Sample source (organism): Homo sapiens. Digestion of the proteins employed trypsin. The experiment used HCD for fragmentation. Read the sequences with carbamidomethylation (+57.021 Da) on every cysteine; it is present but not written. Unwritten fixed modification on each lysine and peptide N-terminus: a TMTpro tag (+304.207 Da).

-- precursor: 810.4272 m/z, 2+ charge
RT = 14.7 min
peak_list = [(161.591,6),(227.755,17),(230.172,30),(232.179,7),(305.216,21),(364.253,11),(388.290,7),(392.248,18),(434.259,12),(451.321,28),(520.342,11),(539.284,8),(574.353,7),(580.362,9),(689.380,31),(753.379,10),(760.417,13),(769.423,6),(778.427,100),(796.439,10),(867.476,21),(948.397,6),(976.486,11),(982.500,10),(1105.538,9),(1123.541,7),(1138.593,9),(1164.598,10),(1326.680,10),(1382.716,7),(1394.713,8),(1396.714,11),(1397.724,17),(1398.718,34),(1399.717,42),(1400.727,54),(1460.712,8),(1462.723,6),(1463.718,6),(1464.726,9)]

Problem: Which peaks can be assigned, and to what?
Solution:
| m/z | ion |
|---|---|
| 451.32 | y1 |
| 580.36 | y2 |
| 796.44 | y4 |
| 867.48 | y5 |
| 982.50 | y6 |
| 392.25 | b1 |
| 539.28 | b2 |
| 753.38 | b4 |
| 778.43 | y4-H2O |
| 574.35 | b3-CH4SO |
| 689.38 | b4-CH4SO |
| 760.42 | b5-CH4SO |
| 1105.54 | b8-CH4SO |
| 364.25 | a1 |
| 305.22 | intact tag |

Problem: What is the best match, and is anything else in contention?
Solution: SM(ox)VDASEEK
P(correct): 99%

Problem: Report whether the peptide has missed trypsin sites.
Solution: Missed sites: 0.